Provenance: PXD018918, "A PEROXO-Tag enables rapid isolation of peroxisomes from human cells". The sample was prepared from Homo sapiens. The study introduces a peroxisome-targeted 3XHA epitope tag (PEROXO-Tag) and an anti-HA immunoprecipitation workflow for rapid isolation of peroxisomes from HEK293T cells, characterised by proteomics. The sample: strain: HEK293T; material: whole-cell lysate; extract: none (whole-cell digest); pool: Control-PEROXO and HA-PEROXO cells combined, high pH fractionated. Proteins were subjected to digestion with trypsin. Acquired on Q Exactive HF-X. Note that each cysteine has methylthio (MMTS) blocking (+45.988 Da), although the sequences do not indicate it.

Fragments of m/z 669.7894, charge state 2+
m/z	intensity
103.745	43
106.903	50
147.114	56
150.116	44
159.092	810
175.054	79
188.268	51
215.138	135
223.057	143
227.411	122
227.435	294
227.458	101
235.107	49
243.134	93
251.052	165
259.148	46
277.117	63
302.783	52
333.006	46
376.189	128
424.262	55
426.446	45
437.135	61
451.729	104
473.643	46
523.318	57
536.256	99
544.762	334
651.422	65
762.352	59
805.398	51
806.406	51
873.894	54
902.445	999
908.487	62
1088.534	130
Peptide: TCWPTDLEEAK
Chance of being right: 0.90
PTMs: only the fixed ones
Chemical formula: C57H87N13O20S2
Precursor mass error: +0.8 ppm
Explained intensity: 67%
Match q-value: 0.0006
Protein's organism: Homo sapiens
Precursor neutral mass: 1337.564 Da
Stretches of unproven order: T1-C2, T5-A10
Assigned peaks:
| m/z | ion |
|---|---|
| 902.445 | y8 |
| 159.092 | imm(W) |
| 544.762 | y9++ |
| 251.052 | b2 |
| 223.057 | a2 |
| 215.138 | LE-CO internal |
| 1088.534 | y9 |
| 451.729 | y8++ |
| 536.256 | y9-NH3++ |
| 243.134 | LE internal |
| 437.135 | b3 |
| 147.114 | y1 |
| 805.398 | y7 |
| 806.406 | y7 isotope |